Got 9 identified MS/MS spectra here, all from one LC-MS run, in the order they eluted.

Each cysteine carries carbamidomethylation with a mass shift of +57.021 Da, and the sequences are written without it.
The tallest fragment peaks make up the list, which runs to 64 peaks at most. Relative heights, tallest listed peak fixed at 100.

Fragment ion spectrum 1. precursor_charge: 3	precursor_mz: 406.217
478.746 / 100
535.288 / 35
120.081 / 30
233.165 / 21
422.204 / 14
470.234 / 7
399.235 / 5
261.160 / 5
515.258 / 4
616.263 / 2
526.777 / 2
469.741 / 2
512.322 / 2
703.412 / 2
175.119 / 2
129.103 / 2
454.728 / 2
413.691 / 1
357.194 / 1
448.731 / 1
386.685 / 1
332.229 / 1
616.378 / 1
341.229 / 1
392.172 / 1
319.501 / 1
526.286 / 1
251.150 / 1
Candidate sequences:
1. FLLARHSGCR [high, 99%]
Modified residues: only the fixed ones | Explained intensity: 91% | Observed mass: 1215.629 Da | Residues whose order the peaks leave open: H6-S7, G8-C9
What each peak is:
- 478.746: y8++
- 535.288: y9++
- 120.081: imm. F
- 233.165: a2
- 422.204: y7++
- 470.234: y8-NH3++
- 261.160: b2
- 616.263: y5
- 526.777: y9-NH3++
- 469.741: y8-H2O++
- 175.119: y1
- 413.691: y7-NH3++
- 357.194: y9+++
- 386.685: y6++
- 341.229: internal-LAR
- 392.172: y3
- 319.501: y8+++
- 526.286: y9-H2O++

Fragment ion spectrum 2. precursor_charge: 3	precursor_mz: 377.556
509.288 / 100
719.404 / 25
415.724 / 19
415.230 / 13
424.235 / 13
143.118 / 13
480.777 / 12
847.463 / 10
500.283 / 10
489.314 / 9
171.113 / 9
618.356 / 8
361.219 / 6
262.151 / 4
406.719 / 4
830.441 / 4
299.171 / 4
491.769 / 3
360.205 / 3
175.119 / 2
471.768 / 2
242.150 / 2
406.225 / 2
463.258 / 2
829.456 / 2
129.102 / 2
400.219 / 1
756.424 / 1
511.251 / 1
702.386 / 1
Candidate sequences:
1. IGLQTEKVSR [high, 99%]
Modified residues: none | Explained intensity: 94% | Observed mass: 1129.646 Da | Residues whose order the peaks leave open: none
What each peak is:
- 509.288: y9++
- 719.404: y6
- 415.724: y7-NH3++
- 415.230: y7-H2O++
- 424.235: y7++
- 143.118: a2
- 480.777: y8++
- 847.463: y7
- 500.283: y9-H2O++
- 489.314: y4
- 171.113: b2
- 618.356: y5
- 361.219: y3
- 262.151: y2
- 830.441: y7-NH3
- 299.171: internal-GLQ
- 360.205: y6++
- 175.119: y1
- 471.768: y8-H2O++
- 242.150: internal-LQ
- 829.456: y7-H2O
- 400.219: internal-GLQT

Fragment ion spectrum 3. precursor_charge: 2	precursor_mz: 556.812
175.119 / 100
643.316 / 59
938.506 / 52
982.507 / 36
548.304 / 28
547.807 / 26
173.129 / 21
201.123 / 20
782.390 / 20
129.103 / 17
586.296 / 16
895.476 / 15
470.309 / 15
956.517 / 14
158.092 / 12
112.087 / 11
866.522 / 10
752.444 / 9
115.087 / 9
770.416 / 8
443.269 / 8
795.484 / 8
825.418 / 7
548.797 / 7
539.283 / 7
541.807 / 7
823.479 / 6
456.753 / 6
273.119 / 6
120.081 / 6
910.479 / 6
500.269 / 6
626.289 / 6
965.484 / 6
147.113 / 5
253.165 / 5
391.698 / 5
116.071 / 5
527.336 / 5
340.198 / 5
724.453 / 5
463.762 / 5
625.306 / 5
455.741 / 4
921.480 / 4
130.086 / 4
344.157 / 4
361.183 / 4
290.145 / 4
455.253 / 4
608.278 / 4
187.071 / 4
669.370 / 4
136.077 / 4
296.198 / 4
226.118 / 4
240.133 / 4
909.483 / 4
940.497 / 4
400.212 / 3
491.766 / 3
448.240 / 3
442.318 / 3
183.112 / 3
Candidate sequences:
1. ISLRGPQADR [high, 99%]
Modified residues: none | Explained intensity: 74% | Observed mass: 1111.609 Da | Residues whose order the peaks leave open: P6-Q7
What each peak is:
- 175.119: y1
- 643.316: y6
- 938.506: b9
- 982.507: y9-NH3
- 548.304: parent-NH3++
- 547.807: parent-H2O++
- 173.129: a2
- 201.123: b2
- 782.390: y7-NH3
- 586.296: y5
- 895.476: y8-NH3
- 470.309: b4
- 158.092: y1-NH3
- 112.087: imm. R-NH3
- 752.444: b7
- 795.484: a8
- 823.479: b8
- 456.753: y8++
- 273.119: y2-NH3
- 500.269: y9++
- 626.289: y6-NH3
- 391.698: y7-NH3++
- 527.336: b5
- 625.306: y6-H2O
- 921.480: b9-NH3
- 344.157: y3-NH3
- 361.183: y3
- 290.145: y2
- 187.071: internal-AD
- 296.198: b3-H2O
- 226.118: internal-PQ
- 400.212: y7++
- 448.240: y8-NH3++
- 183.112: b2-H2O

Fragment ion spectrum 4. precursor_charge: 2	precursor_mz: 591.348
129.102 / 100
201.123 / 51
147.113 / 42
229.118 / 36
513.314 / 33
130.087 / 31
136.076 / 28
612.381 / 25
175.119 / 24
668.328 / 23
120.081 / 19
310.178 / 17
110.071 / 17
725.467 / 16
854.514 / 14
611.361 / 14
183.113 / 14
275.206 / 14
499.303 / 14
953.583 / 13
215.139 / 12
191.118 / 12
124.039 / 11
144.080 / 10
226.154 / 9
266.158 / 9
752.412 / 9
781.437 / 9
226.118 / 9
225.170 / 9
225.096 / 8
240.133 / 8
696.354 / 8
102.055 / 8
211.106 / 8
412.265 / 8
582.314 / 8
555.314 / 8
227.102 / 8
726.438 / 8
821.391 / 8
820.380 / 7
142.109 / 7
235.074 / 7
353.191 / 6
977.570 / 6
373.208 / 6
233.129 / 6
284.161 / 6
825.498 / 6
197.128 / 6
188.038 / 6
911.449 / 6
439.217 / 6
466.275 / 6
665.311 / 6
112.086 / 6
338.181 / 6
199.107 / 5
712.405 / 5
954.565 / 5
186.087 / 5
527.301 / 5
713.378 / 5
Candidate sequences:
1. EVVEILSHKK [high, 99%]
Modified residues: none | Explained intensity: 51% | Observed mass: 1180.681 Da | Residues whose order the peaks leave open: E1-V2
What each peak is:
- 129.102: y1-H2O
- 201.123: a2
- 147.113: y1
- 229.118: b2
- 130.087: y1-NH3
- 612.381: y5
- 310.178: b3-H2O
- 110.071: imm. H
- 725.467: y6
- 854.514: y7
- 275.206: y2
- 499.303: y4
- 953.583: y8
- 752.412: b7-H2O
- 102.055: a1
- 211.106: b2-H2O
- 412.265: y3
- 353.191: internal-SHK
- 439.217: b4-H2O
- 466.275: internal-LSHK
- 338.181: internal-LSH

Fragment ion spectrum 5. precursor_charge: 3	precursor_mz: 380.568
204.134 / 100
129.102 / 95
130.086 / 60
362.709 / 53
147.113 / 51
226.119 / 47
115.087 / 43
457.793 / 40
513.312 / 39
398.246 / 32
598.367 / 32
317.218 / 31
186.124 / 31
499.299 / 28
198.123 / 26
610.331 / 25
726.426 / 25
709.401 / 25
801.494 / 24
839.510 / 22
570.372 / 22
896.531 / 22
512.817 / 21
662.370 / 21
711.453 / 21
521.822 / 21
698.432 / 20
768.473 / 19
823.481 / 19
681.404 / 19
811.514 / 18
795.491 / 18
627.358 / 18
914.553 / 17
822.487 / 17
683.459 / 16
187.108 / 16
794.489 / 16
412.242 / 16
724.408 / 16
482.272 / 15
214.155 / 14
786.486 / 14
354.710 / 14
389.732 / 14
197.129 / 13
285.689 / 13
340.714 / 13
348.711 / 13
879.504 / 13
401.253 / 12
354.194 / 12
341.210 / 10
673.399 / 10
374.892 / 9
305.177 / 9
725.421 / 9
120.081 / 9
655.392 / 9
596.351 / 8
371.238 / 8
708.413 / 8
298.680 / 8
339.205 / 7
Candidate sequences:
1. PQLTRQVLGK [high, 99%]
Modified residues: none | Explained intensity: 54% | Observed mass: 1138.682 Da | Residues whose order the peaks leave open: T4-R5
What each peak is:
- 204.134: y2
- 129.102: y1-H2O
- 130.086: y1-NH3
- 362.709: b6++
- 147.113: y1
- 226.119: b2
- 457.793: y8++
- 513.312: y9-NH3++
- 317.218: y3
- 186.124: y2-H2O
- 499.299: internal-QLTR
- 198.123: a2
- 801.494: y7
- 512.817: y9-H2O++
- 521.822: y9++
- 823.481: b7
- 187.108: y2-NH3
- 412.242: b7++
- 724.408: b6
- 401.253: y7++
- 354.194: b6-NH3++
- 374.892: parent-NH3+++
- 596.351: b5
- 371.238: internal-LTR
- 298.680: b5++
- 339.205: b3

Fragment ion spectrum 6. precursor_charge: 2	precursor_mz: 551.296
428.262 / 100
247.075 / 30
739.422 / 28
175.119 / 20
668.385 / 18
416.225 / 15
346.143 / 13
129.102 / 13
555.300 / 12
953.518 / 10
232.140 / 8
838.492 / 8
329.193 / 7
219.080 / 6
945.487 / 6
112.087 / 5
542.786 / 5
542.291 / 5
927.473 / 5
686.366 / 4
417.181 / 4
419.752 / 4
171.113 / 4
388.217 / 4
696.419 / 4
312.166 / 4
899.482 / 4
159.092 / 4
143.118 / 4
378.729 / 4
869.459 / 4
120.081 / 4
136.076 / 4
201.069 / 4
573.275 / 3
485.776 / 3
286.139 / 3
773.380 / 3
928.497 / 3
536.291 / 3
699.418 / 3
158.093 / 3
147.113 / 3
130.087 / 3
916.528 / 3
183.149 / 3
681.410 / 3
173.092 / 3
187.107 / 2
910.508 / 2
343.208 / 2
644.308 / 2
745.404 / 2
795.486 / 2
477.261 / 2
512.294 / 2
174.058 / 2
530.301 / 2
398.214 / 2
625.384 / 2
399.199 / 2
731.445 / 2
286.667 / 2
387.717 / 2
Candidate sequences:
1. MDVALRSPGR [high, 99%]
Modified residues: none | Explained intensity: 77% | Observed mass: 1100.577 Da | Residues whose order the peaks leave open: none
What each peak is:
- 428.262: y8++
- 247.075: b2
- 739.422: y7-NH3
- 175.119: y1
- 668.385: y6-NH3
- 416.225: y4
- 346.143: b3
- 555.300: y5-NH3
- 953.518: y9-NH3
- 232.140: y2
- 838.492: y8-NH3
- 329.193: y3
- 219.080: a2
- 112.087: imm. R-NH3
- 542.786: parent-NH3++
- 542.291: parent-H2O++
- 927.473: b9
- 686.366: b6
- 417.181: b4
- 419.752: y8-NH3++
- 171.113: internal-VA
- 312.166: y3-NH3
- 899.482: a9
- 143.118: internal-VA-CO
- 378.729: y7++
- 485.776: y9++
- 286.139: internal-DVA
- 158.093: y1-NH3
- 343.208: y6++
- 477.261: y9-NH3++
- 398.214: y4-H2O
- 399.199: y4-NH3
- 286.667: y5++

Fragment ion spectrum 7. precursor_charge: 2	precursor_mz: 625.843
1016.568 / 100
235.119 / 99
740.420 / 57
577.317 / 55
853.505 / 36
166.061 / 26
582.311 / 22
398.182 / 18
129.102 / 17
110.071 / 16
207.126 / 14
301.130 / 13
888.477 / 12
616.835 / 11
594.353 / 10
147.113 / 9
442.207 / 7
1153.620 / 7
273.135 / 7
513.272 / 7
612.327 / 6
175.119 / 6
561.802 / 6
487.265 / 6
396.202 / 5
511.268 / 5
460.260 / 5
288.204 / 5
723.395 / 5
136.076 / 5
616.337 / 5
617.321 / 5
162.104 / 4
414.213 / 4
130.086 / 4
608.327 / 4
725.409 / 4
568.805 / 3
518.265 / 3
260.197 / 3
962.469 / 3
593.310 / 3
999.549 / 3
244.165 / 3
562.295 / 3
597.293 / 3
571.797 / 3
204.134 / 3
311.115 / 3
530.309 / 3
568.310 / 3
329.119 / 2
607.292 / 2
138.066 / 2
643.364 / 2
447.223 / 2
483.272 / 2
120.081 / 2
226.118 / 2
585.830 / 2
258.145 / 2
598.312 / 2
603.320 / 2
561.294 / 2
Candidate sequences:
1. PHYIPRPWGK [high, 99%]
Modified residues: none | Explained intensity: 73% | Observed mass: 1249.671 Da | Residues whose order the peaks leave open: P7-W8
What each peak is:
- 1016.568: y8
- 235.119: b2
- 740.420: y6
- 577.317: y9++
- 853.505: y7
- 398.182: b3
- 129.102: y1-H2O
- 110.071: imm. H
- 207.126: a2
- 301.130: internal-HY
- 616.835: parent-H2O++
- 147.113: y1
- 1153.620: y9
- 273.135: internal-HY-CO
- 487.265: y4
- 511.268: b4
- 723.395: y6-NH3
- 136.076: imm. Y
- 414.213: internal-HYI
- 130.086: y1-NH3
- 568.805: y9-NH3++
- 999.549: y8-NH3
- 204.134: y2
- 530.309: internal-YIPR
- 643.364: y5
- 483.272: a4

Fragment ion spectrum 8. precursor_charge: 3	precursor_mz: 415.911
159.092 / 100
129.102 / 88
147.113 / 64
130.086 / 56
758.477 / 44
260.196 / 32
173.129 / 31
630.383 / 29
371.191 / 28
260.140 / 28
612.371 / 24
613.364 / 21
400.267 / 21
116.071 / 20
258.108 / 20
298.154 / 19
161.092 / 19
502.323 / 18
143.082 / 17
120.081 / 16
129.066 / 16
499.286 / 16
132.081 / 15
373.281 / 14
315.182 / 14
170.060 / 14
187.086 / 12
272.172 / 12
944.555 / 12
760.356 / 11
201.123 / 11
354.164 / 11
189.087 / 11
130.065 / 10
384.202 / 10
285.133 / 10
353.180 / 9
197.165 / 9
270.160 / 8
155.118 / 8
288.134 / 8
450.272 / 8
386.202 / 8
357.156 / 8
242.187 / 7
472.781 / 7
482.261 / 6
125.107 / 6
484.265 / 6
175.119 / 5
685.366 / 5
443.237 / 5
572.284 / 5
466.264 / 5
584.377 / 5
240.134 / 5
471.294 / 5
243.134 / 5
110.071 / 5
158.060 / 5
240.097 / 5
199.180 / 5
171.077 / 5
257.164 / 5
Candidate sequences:
1. LSTWKQELLK [high, 99%]
Modified residues: none | Explained intensity: 68% | Observed mass: 1244.711 Da | Residues whose order the peaks leave open: L1-S2
What each peak is:
- 159.092: imm. W
- 129.102: y1-H2O
- 147.113: y1
- 130.086: y1-NH3
- 758.477: y6
- 260.196: y2
- 173.129: a2
- 630.383: y5
- 371.191: internal-QEL
- 260.140: internal-TW-CO
- 612.371: y5-H2O
- 258.108: internal-QE
- 161.092: internal-ST-CO
- 502.323: y4
- 499.286: internal-KQEL
- 373.281: y3
- 315.182: internal-WK
- 944.555: y7
- 201.123: b2
- 189.087: internal-ST
- 353.180: internal-QEL-H2O
- 288.134: internal-TW
- 386.202: internal-KQE
- 242.187: y2-H2O
- 472.781: y7++
- 443.237: internal-WKQ
- 572.284: internal-WKQE
- 243.134: internal-EL
- 240.097: internal-QE-H2O
- 171.077: internal-ST-H2O

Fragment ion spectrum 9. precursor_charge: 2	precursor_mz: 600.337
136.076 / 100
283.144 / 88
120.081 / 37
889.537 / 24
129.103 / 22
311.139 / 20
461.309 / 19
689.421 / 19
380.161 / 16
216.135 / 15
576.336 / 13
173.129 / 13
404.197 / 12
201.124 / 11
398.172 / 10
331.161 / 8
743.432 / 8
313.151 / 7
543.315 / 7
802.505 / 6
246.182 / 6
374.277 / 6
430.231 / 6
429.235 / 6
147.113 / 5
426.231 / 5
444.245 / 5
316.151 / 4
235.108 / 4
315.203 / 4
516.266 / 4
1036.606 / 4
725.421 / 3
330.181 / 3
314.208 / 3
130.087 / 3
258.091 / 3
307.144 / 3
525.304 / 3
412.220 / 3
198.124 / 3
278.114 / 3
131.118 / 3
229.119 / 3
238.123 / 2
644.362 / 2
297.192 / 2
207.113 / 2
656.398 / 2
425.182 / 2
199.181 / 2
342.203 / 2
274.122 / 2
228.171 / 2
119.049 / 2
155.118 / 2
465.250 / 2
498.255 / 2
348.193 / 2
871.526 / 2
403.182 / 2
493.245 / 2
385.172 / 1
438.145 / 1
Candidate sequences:
1. YFSIIDSKVK [high, 99%]
Modified residues: none | Explained intensity: 86% | Observed mass: 1198.659 Da | Residues whose order the peaks leave open: none
What each peak is:
- 136.076: imm. Y
- 283.144: a2
- 120.081: imm. F
- 889.537: y8
- 129.103: y1-H2O
- 311.139: b2
- 461.309: y4
- 689.421: y6
- 380.161: b3-H2O
- 216.135: internal-SK
- 576.336: y5
- 173.129: internal-SI-CO
- 201.124: internal-SI
- 398.172: b3
- 331.161: internal-DSK
- 313.151: internal-DSK-H2O
- 802.505: y7
- 246.182: y2
- 374.277: y3
- 430.231: internal-DSKV
- 429.235: internal-SIID
- 147.113: y1
- 444.245: internal-IDSK
- 316.151: internal-IDS
- 235.108: internal-FS
- 315.203: internal-SKV
- 1036.606: y9
- 330.181: internal-FSI-H2O
- 314.208: internal-SII
- 130.087: y1-NH3
- 198.124: internal-SK-H2O
- 229.119: internal-ID
- 297.192: internal-SKV-H2O
- 207.113: internal-FS-CO
- 342.203: internal-IID
- 228.171: y2-H2O
- 348.193: internal-FSI
- 871.526: y8-H2O
- 493.245: b4-H2O

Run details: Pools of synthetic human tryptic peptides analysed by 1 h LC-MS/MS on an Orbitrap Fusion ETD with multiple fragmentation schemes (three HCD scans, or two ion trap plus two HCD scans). Sample details: run type: standard. Fragmentation technique: HCD. These are synthetic peptides, not a digest.